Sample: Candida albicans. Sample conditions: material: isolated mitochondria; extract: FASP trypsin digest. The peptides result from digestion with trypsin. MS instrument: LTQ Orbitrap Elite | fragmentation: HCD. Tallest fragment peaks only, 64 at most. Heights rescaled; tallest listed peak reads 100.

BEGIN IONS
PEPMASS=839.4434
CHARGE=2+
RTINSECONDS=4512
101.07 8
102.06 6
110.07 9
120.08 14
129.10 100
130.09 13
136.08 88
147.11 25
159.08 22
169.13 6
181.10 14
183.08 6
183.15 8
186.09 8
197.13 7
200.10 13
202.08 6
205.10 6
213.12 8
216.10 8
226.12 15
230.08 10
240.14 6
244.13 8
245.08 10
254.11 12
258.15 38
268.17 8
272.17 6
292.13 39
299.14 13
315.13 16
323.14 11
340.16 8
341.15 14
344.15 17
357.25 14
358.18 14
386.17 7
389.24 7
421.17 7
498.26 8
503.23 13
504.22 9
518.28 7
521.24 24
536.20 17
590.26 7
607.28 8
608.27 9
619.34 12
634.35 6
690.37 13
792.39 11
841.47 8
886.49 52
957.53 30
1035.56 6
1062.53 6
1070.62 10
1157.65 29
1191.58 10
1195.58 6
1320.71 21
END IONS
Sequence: NDKYSLAPVATELEK
Reliability: 0.99
Alternatives: none
Elemental formula: C74H120N18O26
Monoisotopic mass: 1676.8621 Da
Precursor error: +6.0 ppm
Intensity explained: 62%
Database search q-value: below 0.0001
Protein's organism: Candida albicans
Peaks accounted for: 147.11 = y1 +K, 389.24 = y3 +LE, 518.28 = y4 +E, 619.34 = y5 +T, 690.37 = y6 +A, 886.49 = y8 +PV, 957.53 = y9 +A, 1070.62 = y10 +L, 1157.65 = y11 +S, 1320.71 = y12 +Y, 230.08 = b2 +ND, 358.18 = b3 +K, 521.24 = b4 +Y, 608.27 = b5 +S, 792.39 = b7 +LA, 129.10 = y1-H2O, 130.09 = y1-NH3, 258.15 = y2-H2O, 340.16 = b3-H2O, 341.15 = b3-NH3, 503.23 = b4-H2O, 590.26 = b5-H2O, 202.08 = a2, 169.13 = internal PV-CO, 197.13 = internal PV, 244.13 = internal DK, 268.17 = internal APV, 498.26 = internal PVATE, 102.06 = immonium E, 136.08 = immonium Y